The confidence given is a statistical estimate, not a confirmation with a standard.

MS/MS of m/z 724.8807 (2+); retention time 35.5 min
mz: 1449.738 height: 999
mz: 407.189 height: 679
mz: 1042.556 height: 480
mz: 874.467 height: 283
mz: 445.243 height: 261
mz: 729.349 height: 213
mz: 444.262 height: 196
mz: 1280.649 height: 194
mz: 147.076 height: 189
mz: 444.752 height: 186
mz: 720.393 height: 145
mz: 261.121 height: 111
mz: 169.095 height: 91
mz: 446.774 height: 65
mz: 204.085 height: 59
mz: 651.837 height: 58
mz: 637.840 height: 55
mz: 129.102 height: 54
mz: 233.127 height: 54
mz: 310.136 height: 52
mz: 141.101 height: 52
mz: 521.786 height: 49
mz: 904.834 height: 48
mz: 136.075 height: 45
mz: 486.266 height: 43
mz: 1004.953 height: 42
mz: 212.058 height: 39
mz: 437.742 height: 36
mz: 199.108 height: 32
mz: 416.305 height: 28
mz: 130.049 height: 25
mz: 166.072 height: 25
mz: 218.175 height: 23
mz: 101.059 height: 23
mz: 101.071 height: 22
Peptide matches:
1) PAPTGPKAPPQPYQ - highly likely, 90%
Formula: C67H101N17O19 | Calculated mass: 1447.7460 Da | Precursor mass error: +0.6 ppm | Matched intensity: 50% | Measured neutral mass: 1447.747 Da | Stretches of unproven order: P1-A2, P3-A8, P9-Q11
Annotation: 101.071 is Q immonium, 130.049 is y1-NH3, 136.075 is Y immonium, 141.101 is a2, 147.076 is y1, 169.095 is b2, 233.127 is int PY-CO, 261.121 is int PY, 310.136 is y2, 407.189 is y3, 521.786 is b11^2, 651.837 is b13^2, 720.393 is b8, 729.349 is y6, 1042.556 is b11, 1280.649 is y12

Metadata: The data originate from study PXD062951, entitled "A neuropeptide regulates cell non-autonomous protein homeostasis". Organism: Caenorhabditis elegans. Sample details: material: whole worms (adult hermaphrodites); time: day 2 of adulthood; medium: liquid culture with E. coli OP50; extract: methanol/water/acetic acid peptide extract, delipidated, size-excluded, C18 desalted. Measurement was carried out with no protease digestion. The instrument used was Q Exactive.